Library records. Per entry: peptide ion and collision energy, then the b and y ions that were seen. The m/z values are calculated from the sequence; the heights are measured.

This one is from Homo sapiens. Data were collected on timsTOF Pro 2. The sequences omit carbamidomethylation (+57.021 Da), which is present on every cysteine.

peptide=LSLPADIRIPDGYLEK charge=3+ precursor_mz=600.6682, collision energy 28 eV
389.239 47 y3
545.798 62 y9²⁺
602.340 62 y10²⁺
609.324 25 y5
659.854 30 y11²⁺
695.372 51 y12²⁺
743.899 100 y13²⁺
800.441 37 y14²⁺
821.404 40 y7
843.957 39 y15²⁺
934.488 10 y8
1203.673 12 y10
1486.790 26 y13

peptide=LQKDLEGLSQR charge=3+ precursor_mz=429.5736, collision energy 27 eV
242.150 28 b2
303.178 14 y2
370.245 11 b3
390.210 44 y3
449.256 34 b8²⁺
485.272 5 b4
503.294 24 y4
523.285 23 y9²⁺
560.315 100 y5
689.358 6 y6
727.398 14 b6
784.420 27 b7
802.442 31 y7
917.469 6 y8

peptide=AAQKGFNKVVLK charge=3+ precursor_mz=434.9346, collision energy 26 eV
260.197 51 y2
271.140 78 b3
359.265 68 y3
423.235 27 b8²⁺
424.274 100 y7²⁺
452.784 28 y8²⁺
456.257 12 b5
458.334 27 y4
516.832 44 y9²⁺
580.861 61 y10²⁺
586.429 62 y5
603.325 57 b6
616.380 35 y11²⁺
700.472 32 y6
717.368 12 b7
845.463 49 b8
847.540 26 y7
904.561 27 y8
1032.656 27 y9

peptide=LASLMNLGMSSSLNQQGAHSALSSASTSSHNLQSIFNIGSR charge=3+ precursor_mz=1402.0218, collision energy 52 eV
319.172 100 y3
432.257 62 y4
736.884 82 y13²⁺
931.474 80 b9
1105.538 38 b11
1132.567 45 y22²⁺
1329.155 22 y26²⁺
1385.728 18 y12
1593.780 17 y31²⁺

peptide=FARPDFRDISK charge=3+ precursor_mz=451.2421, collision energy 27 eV
375.214 25 b3
383.216 46 y6²⁺
445.735 13 b7²⁺
462.256 13 y4
503.249 59 b8²⁺
559.791 36 b9²⁺
587.294 100 b5
602.825 16 y10²⁺
618.357 17 y5
765.425 31 y6

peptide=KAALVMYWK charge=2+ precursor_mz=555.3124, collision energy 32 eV
333.192 69 y2
496.255 100 y3
627.296 62 y4
726.364 51 y5
981.523 43 y8

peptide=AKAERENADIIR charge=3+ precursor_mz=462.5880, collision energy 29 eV
271.176 26 b3
288.203 16 y2
400.219 20 b4
401.287 27 y3
493.239 10 b9²⁺
493.773 12 y8²⁺
516.314 31 y4
549.781 10 b10²⁺
558.294 52 y9²⁺
587.351 20 y5
593.812 100 y10²⁺
657.860 27 y11²⁺
701.394 19 y6
799.406 11 b7
830.437 21 y7
985.470 11 b9
986.538 14 y8

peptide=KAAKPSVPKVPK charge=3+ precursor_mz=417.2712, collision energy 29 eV
244.166 75 y2
271.176 36 b3
284.694 71 y5²⁺
343.234 76 y3
471.329 49 y4
552.350 46 b11²⁺
568.382 100 y5
583.356 39 b6
754.482 80 y7
779.477 41 b8
851.535 49 y8

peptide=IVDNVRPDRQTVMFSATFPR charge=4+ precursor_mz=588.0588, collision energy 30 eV
591.325 14 y5
678.357 70 y6
762.901 37 b13²⁺
879.951 100 b15²⁺
915.470 70 b16²⁺
956.466 52 y8

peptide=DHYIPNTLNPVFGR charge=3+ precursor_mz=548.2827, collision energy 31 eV
253.093 89 b2
379.209 68 y3
416.156 62 b3
478.277 38 y4
529.241 43 b4
575.330 100 y5
626.293 38 b5
689.373 79 y6
706.354 39 b12²⁺
740.336 95 b6
841.384 46 b7

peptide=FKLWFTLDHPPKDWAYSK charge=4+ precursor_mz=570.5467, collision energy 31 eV
276.171 83 b2
389.255 25 b3
397.208 100 y3
468.245 31 y4
497.753 14 y8²⁺
546.280 76 y9²⁺
575.334 14 b4
614.809 14 y10²⁺
654.325 69 y5
897.446 14 y7
945.962 75 y15²⁺
994.499 15 y8
1091.552 43 y9

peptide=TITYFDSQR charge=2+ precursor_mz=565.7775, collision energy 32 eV
303.178 23 y2
316.187 55 b3
390.210 68 y3
505.237 63 y4
652.305 41 y5
815.368 28 y6
916.416 100 y7

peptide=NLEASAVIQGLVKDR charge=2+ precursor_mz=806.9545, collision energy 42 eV
228.134 100 b2
290.146 32 y2
357.177 65 b3
418.241 50 y3
428.214 26 b4
517.309 19 y4
586.283 45 b6
630.393 27 y5
685.352 48 b7
687.415 57 y6
798.436 20 b8
815.473 55 y7
928.557 92 y8
983.516 35 b10
1027.626 8 y9
1098.663 29 y10
1185.695 44 y11
1256.732 51 y12
1385.775 19 y13
1438.790 25 b14

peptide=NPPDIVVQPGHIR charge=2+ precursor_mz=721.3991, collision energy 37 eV
288.203 30 y2
309.156 25 b3
424.183 22 b4
482.283 29 y4
537.267 25 b5
579.336 100 y5
636.335 36 b6
707.395 25 y6
735.404 8 b7
806.463 23 y7
863.462 51 b8
905.532 61 y8
960.515 44 b9
1018.616 21 y9
1133.643 28 y10
1230.695 61 y11
1267.679 19 b12